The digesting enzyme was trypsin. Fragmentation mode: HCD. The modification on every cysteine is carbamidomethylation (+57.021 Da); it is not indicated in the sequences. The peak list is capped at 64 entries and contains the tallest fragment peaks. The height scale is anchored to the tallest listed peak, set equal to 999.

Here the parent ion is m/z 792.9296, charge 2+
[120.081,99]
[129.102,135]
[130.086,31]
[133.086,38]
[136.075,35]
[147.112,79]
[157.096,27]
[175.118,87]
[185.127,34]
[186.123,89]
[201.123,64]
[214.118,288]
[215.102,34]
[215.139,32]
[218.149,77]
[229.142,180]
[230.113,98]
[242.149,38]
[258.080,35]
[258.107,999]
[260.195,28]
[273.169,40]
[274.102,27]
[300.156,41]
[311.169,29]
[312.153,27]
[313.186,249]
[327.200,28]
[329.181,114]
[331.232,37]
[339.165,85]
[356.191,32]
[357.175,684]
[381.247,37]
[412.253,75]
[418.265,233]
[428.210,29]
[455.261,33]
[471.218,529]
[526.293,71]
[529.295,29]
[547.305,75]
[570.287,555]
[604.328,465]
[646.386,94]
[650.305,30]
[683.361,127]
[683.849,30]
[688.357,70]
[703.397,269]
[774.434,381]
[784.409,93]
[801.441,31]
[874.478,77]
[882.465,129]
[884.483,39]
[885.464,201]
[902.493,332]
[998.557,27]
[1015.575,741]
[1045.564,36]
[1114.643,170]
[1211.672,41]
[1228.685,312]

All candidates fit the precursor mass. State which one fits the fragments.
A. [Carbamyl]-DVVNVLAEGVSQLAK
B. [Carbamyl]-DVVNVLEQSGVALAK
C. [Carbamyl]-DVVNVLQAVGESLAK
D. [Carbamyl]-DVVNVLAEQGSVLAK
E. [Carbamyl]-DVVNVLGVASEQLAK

Candidate C, [Carbamyl]-DVVNVLQAVGESLAK. Matching b and y ions: 12 for A, 12 for B, 17 for C, 12 for D and 12 for E.

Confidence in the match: 99%
Explained peaks: 258.11 -> b2 | 1015.58 -> y10 | 357.18 -> b3 | 570.29 -> b5 | 471.22 -> b4 | 604.33 -> y6 | 774.43 -> y8 | 902.49 -> y9 | 1228.69 -> y12 | 214.12 -> int VN | 703.40 -> y7 | 313.19 -> int VVN | 418.27 -> y4 | 885.46 -> y9-17 | 1114.64 -> y11 | 129.10 -> y1-18 | 882.47 -> b8 | 329.18 -> a3 | 230.11 -> a2 | 186.12 -> int VN-28 | 339.17 -> b3-18 | 147.11 -> y1 | 218.15 -> y2 | 412.25 -> int VVNV | 547.31 -> y5 | 201.12 -> y2-17 | 884.48 -> y9-18 | 242.15 -> int LQ | 331.23 -> y3 | 185.13 -> int LA | 455.26 -> int NVLQ | 356.19 -> int QAVG | 130.09 -> y1-17 | 529.30 -> y5-18 | 327.20 -> int NVL | 998.56 -> y10-17 | 274.10 -> int GES | 157.10 -> int VG